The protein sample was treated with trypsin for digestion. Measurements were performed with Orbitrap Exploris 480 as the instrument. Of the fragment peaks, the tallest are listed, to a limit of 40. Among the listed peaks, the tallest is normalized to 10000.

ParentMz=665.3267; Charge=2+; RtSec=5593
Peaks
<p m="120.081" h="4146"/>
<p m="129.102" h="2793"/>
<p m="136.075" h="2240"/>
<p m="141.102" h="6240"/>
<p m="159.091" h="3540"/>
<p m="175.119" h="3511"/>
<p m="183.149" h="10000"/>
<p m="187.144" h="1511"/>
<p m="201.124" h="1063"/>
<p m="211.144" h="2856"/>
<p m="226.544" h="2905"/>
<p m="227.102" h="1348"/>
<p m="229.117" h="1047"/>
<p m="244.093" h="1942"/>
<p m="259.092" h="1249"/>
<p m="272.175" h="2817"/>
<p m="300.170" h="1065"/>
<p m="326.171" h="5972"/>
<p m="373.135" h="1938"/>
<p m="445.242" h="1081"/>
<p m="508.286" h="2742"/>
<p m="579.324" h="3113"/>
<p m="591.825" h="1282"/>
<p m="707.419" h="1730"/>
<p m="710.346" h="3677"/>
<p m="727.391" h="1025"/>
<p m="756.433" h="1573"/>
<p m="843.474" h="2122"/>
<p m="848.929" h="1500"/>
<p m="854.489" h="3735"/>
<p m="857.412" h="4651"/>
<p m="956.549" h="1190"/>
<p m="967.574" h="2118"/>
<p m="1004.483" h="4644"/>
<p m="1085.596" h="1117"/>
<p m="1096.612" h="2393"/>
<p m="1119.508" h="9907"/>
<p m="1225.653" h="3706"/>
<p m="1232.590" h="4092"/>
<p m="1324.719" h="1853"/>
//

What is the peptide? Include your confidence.
PLDFFSDVYAR (99%)

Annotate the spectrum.
y1	175.119
y4	508.286
y6	710.346
y7	857.412
y8	1004.483
y9	1119.508
y10	1232.590
b2	211.144
b3	326.171
a2	183.149
internal LD-28	201.124
internal LD	229.117
imm. F	120.081
imm. Y	136.075